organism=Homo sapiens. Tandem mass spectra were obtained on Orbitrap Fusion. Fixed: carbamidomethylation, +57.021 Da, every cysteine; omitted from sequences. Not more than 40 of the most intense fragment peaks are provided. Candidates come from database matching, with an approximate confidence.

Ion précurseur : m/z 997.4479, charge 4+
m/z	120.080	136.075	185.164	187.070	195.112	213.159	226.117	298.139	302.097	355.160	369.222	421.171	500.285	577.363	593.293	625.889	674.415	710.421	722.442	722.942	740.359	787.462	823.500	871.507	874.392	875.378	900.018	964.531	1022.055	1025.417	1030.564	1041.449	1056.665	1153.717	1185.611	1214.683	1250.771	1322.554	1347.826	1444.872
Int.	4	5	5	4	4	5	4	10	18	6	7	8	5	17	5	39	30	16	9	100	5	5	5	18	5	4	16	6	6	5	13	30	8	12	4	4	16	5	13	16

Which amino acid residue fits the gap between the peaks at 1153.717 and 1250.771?
With a residue mass of 97.053, proline (P) matches the gap of 97.054.

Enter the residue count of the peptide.
Number of residues: 35.

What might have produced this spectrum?
ADDFPVR[Label:13C(6)15N(4)]DDPS[Phospho]DVT[Phospho]DEDEGPAEPPPPPK[Label:13C(6)15N(2)]LPLPAFR[Label:13C(6)15N(4)] (prob. 99%)

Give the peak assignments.
120.080 imm(F) | 187.070 b2 | 195.112 internal-PP | 226.117 internal-GPA | 298.139 internal-PAE | 302.097 b3 | 355.160 internal-EGPA | 500.285 y4 | 577.363 y10++ | 593.293 internal-PVR[Label:13C(6)15N(4)]DD | 625.889 y11++ | 674.415 y12++ | 710.421 y6 | 722.942 y13++ | 787.462 y14++ | 823.500 y7 | 871.507 y16++ | 900.018 y17++ | 964.531 y18++ | 1022.055 y19++ | 1041.449 b9 | 1056.665 y9 | 1153.717 y10 | 1185.611 y22-H3PO4++ | 1250.771 y11 | 1322.554 b12-H3PO4 | 1347.826 y12 | 1444.872 y13

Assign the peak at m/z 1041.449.
Peak at m/z 1041.449, assigned b9: the first 9 residues (ADDFPVRDD), charge 1+.

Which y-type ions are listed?
y4, y6, y7, y9, y10, y11, y12, y13, y14, y16, y17, y18 and y19.

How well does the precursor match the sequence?
Calc. m/z 997.4496, error -1.7 ppm.